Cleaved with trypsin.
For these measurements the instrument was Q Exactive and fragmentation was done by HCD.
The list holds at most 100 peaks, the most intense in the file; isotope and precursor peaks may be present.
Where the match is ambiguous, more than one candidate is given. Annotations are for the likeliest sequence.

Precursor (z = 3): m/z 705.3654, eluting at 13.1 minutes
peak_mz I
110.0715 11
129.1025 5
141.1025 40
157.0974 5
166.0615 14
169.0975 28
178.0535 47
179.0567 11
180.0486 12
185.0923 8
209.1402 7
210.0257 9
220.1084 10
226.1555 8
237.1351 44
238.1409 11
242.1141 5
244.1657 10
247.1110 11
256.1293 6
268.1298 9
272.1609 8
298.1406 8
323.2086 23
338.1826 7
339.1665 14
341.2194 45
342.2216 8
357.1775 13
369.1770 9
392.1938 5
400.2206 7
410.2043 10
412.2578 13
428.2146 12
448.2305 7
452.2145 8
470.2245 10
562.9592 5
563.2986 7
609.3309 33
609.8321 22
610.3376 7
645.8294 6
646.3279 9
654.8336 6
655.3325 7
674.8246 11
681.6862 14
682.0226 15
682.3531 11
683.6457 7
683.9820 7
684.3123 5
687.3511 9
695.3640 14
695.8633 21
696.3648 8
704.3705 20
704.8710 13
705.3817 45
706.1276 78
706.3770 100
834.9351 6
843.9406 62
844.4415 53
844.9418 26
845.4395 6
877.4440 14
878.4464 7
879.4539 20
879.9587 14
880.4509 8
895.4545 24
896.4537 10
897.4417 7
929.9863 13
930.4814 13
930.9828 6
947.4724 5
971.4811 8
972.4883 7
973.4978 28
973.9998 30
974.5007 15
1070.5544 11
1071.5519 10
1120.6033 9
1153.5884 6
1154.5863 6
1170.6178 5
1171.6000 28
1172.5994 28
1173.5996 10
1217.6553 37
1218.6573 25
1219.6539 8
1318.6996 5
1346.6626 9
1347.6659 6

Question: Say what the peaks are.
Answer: 244.1657: y_2+ | 341.2194: y_3+ | 412.2578: y_4+ | 895.4545: y_9+ | 448.2305: y_9++ | 1120.6033: y_11+ | 1217.6553: y_12+ | 609.3309: y_12++ | 1318.6996: y_13+ | 843.9406: y_17++ | 879.4539: y_18++ | 929.9863: y_19++ | 973.4978: y_20++ | 681.6862: y_21+++ | 169.0975: b_2+ | 256.1293: b_3+ | 357.1775: b_4+ | 428.2146: b_5+ | 687.3511: b_15++ | 129.1025: y_1-H2O+ | 226.1555: y_2-H2O+ | 323.2086: y_3-H2O+ | 877.4440: y_9-H2O+ | 834.9351: y_17-H2O++ | 339.1665: b_4-H2O+ | 410.2043: b_5-H2O+ | 141.1025: a_2+ | 400.2206: a_5+ | 157.0974: PS-CO internal | 185.0923: PS internal | 298.1406: PAE internal | 369.1770: APAE internal | 470.2245: PAEAT internal | 342.2216: y_3+ isotope | 609.8321: y_12++ isotope | 610.3376: y_12++ 2nd isotope | 682.0226: y_21+++ isotope | 682.3531: y_21+++ 2nd isotope | 844.4415: y_17++ isotope | 844.9418: y_17++ 2nd isotope | 845.4395: y_17++ 3rd isotope | 878.4464: y_9-H2O+ isotope | 879.9587: y_18++ isotope | 896.4537: y_9+ isotope | 930.4814: y_19++ isotope | 930.9828: y_19++ 2nd isotope | 973.9998: y_20++ isotope | 974.5007: y_20++ 2nd isotope | 1218.6573: y_12+ isotope | 1219.6539: y_12+ 2nd isotope

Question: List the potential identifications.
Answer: APSTAPAEATPPKPGEAEAPPK, 99%